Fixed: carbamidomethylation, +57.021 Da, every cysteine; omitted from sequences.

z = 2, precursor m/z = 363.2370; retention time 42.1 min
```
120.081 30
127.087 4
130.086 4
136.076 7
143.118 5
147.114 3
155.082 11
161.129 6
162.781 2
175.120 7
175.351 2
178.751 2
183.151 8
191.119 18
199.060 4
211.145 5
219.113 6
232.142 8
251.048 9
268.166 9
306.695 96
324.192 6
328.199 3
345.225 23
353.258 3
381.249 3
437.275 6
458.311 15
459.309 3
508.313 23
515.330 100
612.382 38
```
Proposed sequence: LPGIIGR
Probability correct: 0.50
Alternatives: LPGLLGR (0.50)
Mass alone cannot separate the I and L versions.
Neutral mass: 724.459 Da
Assignments (top candidate): y5 at 515.330, y6(2+) at 306.695, y6 at 612.382, y3 at 345.225, y4 at 458.311, PG internal at 155.082, b3 at 268.166, y2 at 232.142, a2 at 183.151, y1 at 175.120, b2 at 211.145, PG-CO internal at 127.087, a4 at 353.258, y3-NH3 at 328.199, b4 at 381.249

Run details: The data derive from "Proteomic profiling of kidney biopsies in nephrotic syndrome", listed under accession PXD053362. The sample under study is from Homo sapiens. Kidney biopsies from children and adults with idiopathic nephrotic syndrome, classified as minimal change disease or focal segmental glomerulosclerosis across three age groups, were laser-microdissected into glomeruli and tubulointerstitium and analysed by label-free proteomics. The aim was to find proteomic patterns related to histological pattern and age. Conditions of this sample: material: laser-microdissected kidney biopsy tissue (FFPE); clinical group: idiopathic nephrotic syndrome. Cleavage enzyme: trypsin. MS2 spectra: HCD, acquired on Orbitrap Exploris 480.